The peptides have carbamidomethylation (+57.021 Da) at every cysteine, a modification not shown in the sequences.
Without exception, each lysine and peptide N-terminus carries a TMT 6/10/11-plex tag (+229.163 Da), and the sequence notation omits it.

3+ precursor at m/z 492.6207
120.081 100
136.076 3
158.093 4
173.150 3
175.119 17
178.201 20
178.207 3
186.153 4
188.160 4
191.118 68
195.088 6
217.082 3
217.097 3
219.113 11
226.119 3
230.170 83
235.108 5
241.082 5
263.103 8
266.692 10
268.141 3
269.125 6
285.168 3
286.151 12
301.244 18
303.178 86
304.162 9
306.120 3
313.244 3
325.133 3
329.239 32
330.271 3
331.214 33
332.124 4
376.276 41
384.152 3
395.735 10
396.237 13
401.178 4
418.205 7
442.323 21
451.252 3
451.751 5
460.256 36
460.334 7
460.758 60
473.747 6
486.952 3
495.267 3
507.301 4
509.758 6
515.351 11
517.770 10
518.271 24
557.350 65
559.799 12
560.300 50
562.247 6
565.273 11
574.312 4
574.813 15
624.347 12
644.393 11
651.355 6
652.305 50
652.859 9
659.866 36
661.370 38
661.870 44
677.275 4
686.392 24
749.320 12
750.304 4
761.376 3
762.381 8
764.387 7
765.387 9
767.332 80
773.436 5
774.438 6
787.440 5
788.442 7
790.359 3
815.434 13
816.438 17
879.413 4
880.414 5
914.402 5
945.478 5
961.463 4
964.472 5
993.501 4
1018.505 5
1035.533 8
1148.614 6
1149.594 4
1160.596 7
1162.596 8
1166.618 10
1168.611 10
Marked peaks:
* 376.276 = y1
* 266.692 = y2^2
* 331.214 = y3^2
* 395.735 = y4^2
* 460.256 = y5^2
* 517.770 = y6^2
* 574.312 = y7^2
* 329.239 = b1
* 442.323 = b2
* 557.350 = b3
* 686.392 = b4
* 815.434 = b5
* 515.351 = y2-17
* 644.393 = y3-17
* 773.436 = y4-17
* 451.252 = y5-18^2
* 301.244 = a1
* 787.440 = a5
* 230.170 = intact tag
Hits:
1. VLN(deam)EEERK (confidence 99%)
PTMs: deamidation on N3
Chemical formula: C58[13C]8H112N14[15N]2O21
Theoretical neutral mass: 1474.8397 Da
Explained intensity: 28%
Bond coverage: 7 of 7
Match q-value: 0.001
Protein match: Catalase (Cat, P24270)
Species: Mus musculus
Precursor neutral mass: 1474.840 Da

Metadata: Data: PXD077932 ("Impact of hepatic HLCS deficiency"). The sample under study is from Mus musculus. Conditions of this sample: run type: fraction series; material: liver; genotype: Hlcs floxed; time: 24 h fasted; tmt mix: eGFP-injected control and iCre-injected Hlcs liver knockout; fraction: 19. Protease used: trypsin. The spectra come from Orbitrap Fusion Lumos, and fragmentation was by HCD.